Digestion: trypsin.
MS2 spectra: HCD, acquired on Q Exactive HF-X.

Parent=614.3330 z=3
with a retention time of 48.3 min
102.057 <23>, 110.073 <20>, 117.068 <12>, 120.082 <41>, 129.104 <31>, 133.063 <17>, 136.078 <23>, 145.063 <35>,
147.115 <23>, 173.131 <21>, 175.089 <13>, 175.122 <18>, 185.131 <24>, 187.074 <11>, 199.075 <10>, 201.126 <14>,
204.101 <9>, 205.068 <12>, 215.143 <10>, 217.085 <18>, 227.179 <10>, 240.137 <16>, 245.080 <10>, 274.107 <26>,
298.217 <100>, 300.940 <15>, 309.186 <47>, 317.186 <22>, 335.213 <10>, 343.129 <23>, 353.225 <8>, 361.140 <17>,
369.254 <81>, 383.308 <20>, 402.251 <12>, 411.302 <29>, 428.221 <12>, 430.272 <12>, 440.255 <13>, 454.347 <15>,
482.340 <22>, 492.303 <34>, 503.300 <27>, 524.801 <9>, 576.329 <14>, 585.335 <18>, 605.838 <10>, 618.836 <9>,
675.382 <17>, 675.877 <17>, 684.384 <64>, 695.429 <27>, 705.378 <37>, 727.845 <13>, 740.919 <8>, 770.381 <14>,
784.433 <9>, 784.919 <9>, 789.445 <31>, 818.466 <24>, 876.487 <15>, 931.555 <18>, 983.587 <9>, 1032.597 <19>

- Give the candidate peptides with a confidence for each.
    SGESIPTHTLIW[Oxidation]TAGVR	probable

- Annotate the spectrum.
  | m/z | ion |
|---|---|
| 102.057 | imm(E) |
| 110.073 | imm(H) |
| 117.068 | a2 |
| 145.063 | b2 |
| 175.122 | y1 |
| 274.107 | b3 |
| 343.129 | b4-H2O |
| 361.140 | b4 |
| 402.251 | y4 |
| 503.300 | y5 |
| 576.329 | y10-H2O++ |
| 585.335 | y10++ |
| 675.382 | y12-H2O++ |
| 675.877 | y12-NH3++ |
| 684.384 | y12++ |
| 705.378 | y6 |
| 818.466 | y7 |
| 931.555 | y8 |
| 1032.597 | y9 |

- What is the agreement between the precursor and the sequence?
  Theoretical m/z = 614.3232, thus error = +15.9 ppm.